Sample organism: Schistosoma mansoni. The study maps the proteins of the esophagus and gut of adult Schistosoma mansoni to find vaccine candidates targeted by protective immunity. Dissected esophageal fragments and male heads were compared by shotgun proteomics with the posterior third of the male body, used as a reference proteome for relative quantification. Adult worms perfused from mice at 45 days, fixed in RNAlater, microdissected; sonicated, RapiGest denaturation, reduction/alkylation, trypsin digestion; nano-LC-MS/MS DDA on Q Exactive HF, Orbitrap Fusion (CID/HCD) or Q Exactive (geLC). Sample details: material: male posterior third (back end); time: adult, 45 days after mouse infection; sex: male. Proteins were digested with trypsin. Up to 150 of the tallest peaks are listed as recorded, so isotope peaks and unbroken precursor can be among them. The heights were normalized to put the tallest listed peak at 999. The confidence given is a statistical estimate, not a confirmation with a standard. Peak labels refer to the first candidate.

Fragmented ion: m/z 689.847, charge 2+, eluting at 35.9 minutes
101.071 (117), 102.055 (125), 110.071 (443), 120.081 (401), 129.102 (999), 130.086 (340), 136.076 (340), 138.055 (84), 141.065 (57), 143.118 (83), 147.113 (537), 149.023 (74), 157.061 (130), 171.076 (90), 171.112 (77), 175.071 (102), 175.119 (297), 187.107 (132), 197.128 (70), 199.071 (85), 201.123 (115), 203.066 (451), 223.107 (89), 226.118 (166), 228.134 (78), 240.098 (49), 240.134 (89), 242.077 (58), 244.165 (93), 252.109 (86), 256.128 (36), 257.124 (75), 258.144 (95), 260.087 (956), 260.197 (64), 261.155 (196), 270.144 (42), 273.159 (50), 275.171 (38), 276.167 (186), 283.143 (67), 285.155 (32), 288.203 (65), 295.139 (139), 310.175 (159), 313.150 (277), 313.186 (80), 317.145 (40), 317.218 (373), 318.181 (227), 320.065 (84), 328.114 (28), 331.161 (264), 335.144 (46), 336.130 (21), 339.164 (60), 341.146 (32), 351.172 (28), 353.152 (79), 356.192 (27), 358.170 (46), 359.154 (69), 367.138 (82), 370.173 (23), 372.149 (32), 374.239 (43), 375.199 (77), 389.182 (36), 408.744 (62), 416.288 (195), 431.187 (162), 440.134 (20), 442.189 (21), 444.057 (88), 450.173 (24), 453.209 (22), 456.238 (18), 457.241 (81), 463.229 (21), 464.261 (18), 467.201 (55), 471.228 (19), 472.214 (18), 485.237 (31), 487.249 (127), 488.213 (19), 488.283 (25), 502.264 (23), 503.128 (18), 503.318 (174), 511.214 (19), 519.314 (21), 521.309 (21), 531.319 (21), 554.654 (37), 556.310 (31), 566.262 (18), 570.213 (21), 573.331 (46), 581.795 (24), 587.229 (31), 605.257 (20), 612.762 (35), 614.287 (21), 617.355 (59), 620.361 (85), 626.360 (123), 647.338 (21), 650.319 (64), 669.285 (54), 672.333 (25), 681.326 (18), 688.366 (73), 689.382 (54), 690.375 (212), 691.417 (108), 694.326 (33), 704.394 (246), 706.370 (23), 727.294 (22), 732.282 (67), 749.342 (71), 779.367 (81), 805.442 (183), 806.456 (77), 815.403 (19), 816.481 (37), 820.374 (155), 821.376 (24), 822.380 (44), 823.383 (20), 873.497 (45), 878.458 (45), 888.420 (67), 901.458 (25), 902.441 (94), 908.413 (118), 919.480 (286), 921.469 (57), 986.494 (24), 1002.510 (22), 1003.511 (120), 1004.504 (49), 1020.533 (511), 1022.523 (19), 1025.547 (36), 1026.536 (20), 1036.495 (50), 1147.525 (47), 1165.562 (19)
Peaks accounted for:
y1-H2O: 129.10
b3: 260.09
y1: 147.11
y10: 1020.53
b2: 203.07
y3: 317.22
y1-NH3: 130.09
y9: 919.48
a4: 331.16
y7: 704.39
y4: 416.29
y8: 805.44
y5: 503.32
y10-NH3: 1003.51
a2: 175.07
internal-GVT: 258.14
internal-GVT-H2O: 240.13
b4: 359.15
y2: 260.20
y6: 617.36
b3-H2O: 242.08
internal-NSVG: 358.17
internal-TNT: 317.15
b4-H2O: 341.15
y10-H2O: 1002.51
b5-H2O: 442.19
parent-NH3 2+: 681.33
Suggested sequence: SDGVTNTSNSVGLK [99%]
Modified residues: none | Elemental formula: C55H95N17O24 | Calculated monoisotopic mass: 1377.6736 Da | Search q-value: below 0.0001 | Measured neutral mass: 1377.679 Da